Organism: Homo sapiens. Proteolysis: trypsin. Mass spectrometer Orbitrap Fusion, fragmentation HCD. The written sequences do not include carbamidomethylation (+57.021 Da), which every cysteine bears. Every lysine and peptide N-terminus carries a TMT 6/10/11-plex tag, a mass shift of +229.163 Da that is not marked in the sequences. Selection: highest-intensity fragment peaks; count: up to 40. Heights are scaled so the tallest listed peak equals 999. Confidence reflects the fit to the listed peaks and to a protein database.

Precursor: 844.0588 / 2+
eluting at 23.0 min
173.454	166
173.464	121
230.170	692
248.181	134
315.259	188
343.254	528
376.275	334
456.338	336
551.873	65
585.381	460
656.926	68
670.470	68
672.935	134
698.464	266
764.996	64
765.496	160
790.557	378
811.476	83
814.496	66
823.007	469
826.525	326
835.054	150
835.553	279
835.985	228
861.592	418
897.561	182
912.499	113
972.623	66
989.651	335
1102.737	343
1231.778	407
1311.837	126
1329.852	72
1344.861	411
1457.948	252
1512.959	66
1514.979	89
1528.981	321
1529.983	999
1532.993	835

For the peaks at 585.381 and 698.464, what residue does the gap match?
The residue matching the gap of 113.083 is leucine or isoleucine (L/I), residue mass 113.084.

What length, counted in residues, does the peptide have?
9 amino acid residues.

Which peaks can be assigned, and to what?
376.275: y1 +K
790.557: y3 +GK
861.592: y4 +A
989.651: y5 +Q
1102.737: y6 +L
551.873: y6++
1231.778: y7 +E
1344.861: y8 +I
672.935: y8++
343.254: b1 +L
456.338: b2 +I
585.381: b3 +E
698.464: b4 +L
826.525: b5 +Q
897.561: b6 +A
1311.837: b8 +GK
972.623: y5-NH3
315.259: a1
670.470: a4
835.054: precursor-H2O++
230.170: intact tag
835.553: precursor-H2O++ isotope

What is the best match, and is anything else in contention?
LIELQAGKK
Conf.: very strong

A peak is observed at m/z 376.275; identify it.
Ion y1 is the peak at m/z 376.275: the last residue (K), charge 1+.

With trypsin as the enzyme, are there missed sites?
n = 1; after K8.

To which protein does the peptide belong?
Glucosidase 2 subunit beta (PRKCSH, P14314), residues 159 to 167.

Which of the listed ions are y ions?
y1, y3, y4, y5, y6, y7 and y8.